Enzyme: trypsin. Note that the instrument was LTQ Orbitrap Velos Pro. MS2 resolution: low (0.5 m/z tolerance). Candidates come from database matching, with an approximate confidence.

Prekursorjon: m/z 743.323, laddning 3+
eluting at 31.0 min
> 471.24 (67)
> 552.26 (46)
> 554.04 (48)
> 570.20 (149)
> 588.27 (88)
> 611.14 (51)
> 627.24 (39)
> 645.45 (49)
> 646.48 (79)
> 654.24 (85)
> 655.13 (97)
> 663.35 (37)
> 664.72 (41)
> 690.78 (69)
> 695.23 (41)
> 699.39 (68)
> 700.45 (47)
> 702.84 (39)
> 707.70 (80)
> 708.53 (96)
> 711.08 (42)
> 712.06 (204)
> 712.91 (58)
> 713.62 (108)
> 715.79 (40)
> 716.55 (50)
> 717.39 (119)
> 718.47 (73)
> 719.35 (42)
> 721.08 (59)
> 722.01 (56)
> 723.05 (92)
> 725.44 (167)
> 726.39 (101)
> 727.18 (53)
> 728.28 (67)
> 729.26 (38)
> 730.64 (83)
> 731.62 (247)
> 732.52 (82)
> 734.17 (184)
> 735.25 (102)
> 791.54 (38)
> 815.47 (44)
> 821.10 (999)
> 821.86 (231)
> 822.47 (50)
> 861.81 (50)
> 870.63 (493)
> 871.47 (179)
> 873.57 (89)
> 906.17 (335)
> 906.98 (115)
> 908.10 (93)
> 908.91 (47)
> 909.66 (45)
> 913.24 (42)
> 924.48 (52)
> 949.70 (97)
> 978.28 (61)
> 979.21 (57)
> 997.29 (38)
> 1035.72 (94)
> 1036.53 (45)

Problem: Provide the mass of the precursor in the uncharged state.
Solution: Mass (neutral) 2226.947 Da, computed as (m/z − 1.00728) × 3.

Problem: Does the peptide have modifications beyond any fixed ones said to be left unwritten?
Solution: The answer is no.

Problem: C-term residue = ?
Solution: R, that is, arginine.

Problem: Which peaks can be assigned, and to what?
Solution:
- b7-H2O, 570.20
- b7, 588.27
- y5, 627.24
- y12 2+, 654.24
- b15 2+, 707.70
- y13 2+, 712.06
- b8-H2O, 717.39
- y7, 815.47
- y15 2+, 821.10
- y16 2+, 870.63
- y17 2+, 906.17
- y18 2+, 949.70
- y20 2+, 1035.72

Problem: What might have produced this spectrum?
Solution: {"GTDGSAVFADSNGPHGMSSMFR": 0.99}

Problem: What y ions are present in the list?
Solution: y5, y7, y12, y13, y15, y16, y17, y18 and y20.